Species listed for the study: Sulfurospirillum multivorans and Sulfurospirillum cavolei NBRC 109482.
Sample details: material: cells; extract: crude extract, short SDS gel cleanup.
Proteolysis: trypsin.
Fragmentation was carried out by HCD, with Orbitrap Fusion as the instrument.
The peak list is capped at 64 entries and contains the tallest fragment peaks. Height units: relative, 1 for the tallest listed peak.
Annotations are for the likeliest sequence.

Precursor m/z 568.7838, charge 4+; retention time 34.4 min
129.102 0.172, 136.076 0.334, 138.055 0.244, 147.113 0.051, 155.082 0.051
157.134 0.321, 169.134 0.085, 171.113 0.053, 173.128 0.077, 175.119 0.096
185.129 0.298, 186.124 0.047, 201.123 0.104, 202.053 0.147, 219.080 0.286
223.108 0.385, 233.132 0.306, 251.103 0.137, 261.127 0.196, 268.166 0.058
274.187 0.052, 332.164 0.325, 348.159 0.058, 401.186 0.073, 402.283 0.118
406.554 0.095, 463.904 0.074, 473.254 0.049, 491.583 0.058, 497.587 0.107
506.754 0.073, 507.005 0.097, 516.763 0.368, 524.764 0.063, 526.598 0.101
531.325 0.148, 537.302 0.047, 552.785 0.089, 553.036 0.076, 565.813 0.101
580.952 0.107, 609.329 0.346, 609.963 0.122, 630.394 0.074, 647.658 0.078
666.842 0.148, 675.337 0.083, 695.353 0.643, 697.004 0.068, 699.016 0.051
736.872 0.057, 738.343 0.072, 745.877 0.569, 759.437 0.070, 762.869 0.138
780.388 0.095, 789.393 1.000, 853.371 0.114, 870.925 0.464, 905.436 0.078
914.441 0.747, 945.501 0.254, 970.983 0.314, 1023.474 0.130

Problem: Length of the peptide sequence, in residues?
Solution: 21 amino acid residues.

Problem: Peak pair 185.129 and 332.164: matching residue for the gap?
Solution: The gap amounts to 147.035; the matching residue is methionine (M) with oxidation at residue mass 147.035.

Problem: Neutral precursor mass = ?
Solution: 2271.106 Da, found by subtracting 1.00728 from the m/z and multiplying the difference by 4.

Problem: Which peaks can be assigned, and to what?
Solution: 175.119 [y1 +R], 274.187 [y2 +V], 402.283 [y3 +K], 531.325 [y4 +E], 630.394 [y5 +V], 759.437 [y6 +E], 945.501 [y8 +GE], 473.254 [y8(2+)], 537.302 [y9(2+) +K], 565.813 [y10(2+) +G], 609.329 [y11(2+) +S], 406.554 [y11(3+)], 666.842 [y12(2+) +D], 463.904 [y13(3+) +G], 745.877 [y14(2+) +T], 497.587 [y14(3+)], 789.393 [y15(2+) +S], 526.598 [y15(3+)], 870.925 [y16(2+) +Y], 580.952 [y16(3+)], 914.441 [y17(2+) +S], 609.963 [y17(3+)], 970.983 [y18(2+) +L], 647.658 [y18(3+)], 185.129 [b2 +IA], 332.164 [b3 +M[Oxidation]], 736.872 [y14-H2O(2+)], 780.388 [y15-H2O(2+)], 905.436 [y17-H2O(2+)], 268.166 [b3-CH4SO], 157.134 [a2], 552.785 [prec-CH4SO(4+)], 173.128 [internal-LS-CO], 186.124 [internal-GK], 201.123 [internal-LS], 219.080 [internal-AM[Oxidation]], 223.108 [internal-SY-CO], 233.132 [internal-M[Oxidation]L-CO], 251.103 [internal-SY], 261.127 [internal-M[Oxidation]L], 348.159 [internal-M[Oxidation]LS], 136.076 [imm. Y], 553.036 [prec-CH4SO(4+) M+1]

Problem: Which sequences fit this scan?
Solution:
  IAM[Oxidation]LSYSTGDSGKGEEVEKVR (confident)